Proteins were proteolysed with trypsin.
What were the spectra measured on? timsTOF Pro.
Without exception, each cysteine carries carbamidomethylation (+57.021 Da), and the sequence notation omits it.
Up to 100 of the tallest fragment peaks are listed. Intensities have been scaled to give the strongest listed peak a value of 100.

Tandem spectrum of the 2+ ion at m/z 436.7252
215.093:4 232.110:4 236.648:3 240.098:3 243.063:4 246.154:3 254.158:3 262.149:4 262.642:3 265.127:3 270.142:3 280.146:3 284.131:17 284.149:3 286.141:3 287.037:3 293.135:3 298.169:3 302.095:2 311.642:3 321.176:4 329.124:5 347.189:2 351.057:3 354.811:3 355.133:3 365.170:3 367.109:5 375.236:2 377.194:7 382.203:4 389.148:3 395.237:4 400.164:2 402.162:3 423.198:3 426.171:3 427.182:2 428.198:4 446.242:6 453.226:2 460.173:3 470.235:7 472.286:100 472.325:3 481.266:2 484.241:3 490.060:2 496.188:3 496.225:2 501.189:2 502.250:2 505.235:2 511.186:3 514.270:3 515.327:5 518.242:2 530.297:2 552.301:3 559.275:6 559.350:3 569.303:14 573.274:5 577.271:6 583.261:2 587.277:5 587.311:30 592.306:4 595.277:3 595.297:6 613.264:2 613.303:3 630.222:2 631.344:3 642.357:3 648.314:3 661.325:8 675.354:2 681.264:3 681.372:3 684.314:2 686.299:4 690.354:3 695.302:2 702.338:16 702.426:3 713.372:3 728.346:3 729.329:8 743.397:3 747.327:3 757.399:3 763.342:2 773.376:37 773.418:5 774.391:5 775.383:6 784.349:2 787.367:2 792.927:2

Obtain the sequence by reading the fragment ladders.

Since the precursor at m/z 436.7252 has charge 2+, its neutral mass is 871.436 Da.

y series, C-terminal end first, starting from the mass of water plus a proton (19.018):
y? 375.236: +356.218 = a gap of unknown composition
y? 472.286: +97.050 = P
y? 587.311: +115.025 = D
y? 702.338: +115.027 = D
y? 773.376: +71.038 = A
From the final y ion to the full peptide (MH+): 99.07 = V

So far the sequence reads VADDP{356.218}, with masses in place of the unread parts.

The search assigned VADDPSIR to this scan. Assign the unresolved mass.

The gap of 356.218 is SIR, calculated 356.217.
Its calculated mass is 871.440 Da, and the precursor gives 871.436.

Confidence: confident, 98%
Ion assignments: 236.648: y4++ | 286.141: b3 | 302.095: internal-ADD | 375.236: y3 | 472.286: y4 | 569.303: y5-H2O | 587.311: y5 | 702.338: y6 | 773.376: y7